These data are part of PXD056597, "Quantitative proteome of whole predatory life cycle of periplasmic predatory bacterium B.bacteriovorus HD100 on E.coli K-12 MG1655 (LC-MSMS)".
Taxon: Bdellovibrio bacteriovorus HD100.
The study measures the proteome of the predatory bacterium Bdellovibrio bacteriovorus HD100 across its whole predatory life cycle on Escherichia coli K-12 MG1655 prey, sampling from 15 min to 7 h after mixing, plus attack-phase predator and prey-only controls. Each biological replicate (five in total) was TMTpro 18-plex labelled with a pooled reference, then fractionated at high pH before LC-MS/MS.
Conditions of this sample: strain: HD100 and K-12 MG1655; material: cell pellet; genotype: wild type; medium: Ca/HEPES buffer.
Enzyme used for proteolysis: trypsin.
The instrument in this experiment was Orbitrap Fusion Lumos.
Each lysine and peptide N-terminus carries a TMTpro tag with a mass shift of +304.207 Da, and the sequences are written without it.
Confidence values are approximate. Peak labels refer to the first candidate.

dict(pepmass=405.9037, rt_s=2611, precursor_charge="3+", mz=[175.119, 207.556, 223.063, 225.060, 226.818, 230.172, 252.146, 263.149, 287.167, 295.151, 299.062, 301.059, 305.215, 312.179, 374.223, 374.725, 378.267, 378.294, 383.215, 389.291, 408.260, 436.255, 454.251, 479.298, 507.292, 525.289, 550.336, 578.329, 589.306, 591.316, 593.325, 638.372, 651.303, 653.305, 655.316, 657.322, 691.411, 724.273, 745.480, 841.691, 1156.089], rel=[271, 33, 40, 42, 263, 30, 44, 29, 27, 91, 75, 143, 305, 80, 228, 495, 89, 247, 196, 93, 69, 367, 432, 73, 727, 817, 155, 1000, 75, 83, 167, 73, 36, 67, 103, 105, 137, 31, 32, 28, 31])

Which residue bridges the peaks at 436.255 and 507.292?
The difference is 71.037, which corresponds to alanine (A), residue mass 71.037.

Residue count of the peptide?
The peptide has 9 residues.

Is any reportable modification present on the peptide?
Negative.

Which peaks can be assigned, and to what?
578.329 [b3], 525.289 [y5], 507.292 [b2], 454.251 [y4], 436.255 [b1], 305.215 [intact tag], 175.119 [y1], 383.215 [y3], 550.336 [a3], 691.411 [b4], 295.151 [y2-NH3], 312.179 [y2], 479.298 [a2], 638.372 [y6], 408.260 [a1], 263.149 [y5(2+)]

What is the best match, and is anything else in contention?
1. MAAIAAAHR | 99%

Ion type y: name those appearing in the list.
y1, y2, y3, y4, y5 and y6.